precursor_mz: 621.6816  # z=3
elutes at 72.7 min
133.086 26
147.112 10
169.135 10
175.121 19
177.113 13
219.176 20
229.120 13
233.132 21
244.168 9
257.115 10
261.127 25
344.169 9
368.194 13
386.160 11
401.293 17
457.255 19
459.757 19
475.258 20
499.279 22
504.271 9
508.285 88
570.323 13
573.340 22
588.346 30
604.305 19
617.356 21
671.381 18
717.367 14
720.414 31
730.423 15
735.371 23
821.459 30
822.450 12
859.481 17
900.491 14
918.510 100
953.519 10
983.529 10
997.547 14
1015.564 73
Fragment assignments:
mz,ion
175.121,y1 +R
401.293,y3 +LL
573.340,y5 +GD
720.414,y6 +F
821.459,y7 +T
918.510,y8 +P
459.757,y8 2+
1015.564,y9 +P
508.285,y9 2+
261.127,b2 +M(+15.99)L
475.258,b4 +TL
588.346,b5 +L
735.371,b6 +M(+15.99)
499.279,y4-NH3
900.491,y8-H2O
997.547,y9-H2O
344.169,b3-H2O
457.255,b4-H2O
570.323,b5-H2O
671.381,b6-CH4SO
717.367,b6-H2O
233.132,a2
229.120,DL internal
Match: M(+15.99)LTLLM(+15.99)LPPTFGDLLR (99%)
Elemental formula: C85H143N19O23S2 | Mass error: +9.9 ppm | Share of listed intensity explained: 74% | Cleavages seen: 11 of 15 | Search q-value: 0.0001 | Source protein: Cocaine esterase (CES2, O00748) | Measured neutral mass: 1862.023 Da | Order not fixed by the main ion series: M1-L2, T3-L4, G12-D13

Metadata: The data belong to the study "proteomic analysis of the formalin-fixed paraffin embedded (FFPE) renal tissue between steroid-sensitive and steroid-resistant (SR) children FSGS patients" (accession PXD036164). In terms of species, the sample is from Homo sapiens. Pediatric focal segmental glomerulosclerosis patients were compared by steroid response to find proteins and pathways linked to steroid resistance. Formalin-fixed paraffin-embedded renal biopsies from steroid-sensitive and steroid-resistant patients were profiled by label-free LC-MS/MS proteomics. The sample: material: kidney biopsy, formalin-fixed paraffin-embedded; clinical group: focal segmental glomerulosclerosis (children). The digesting enzyme was trypsin. Mass spectrometer: Q Exactive HF. Fragmentation method: HCD.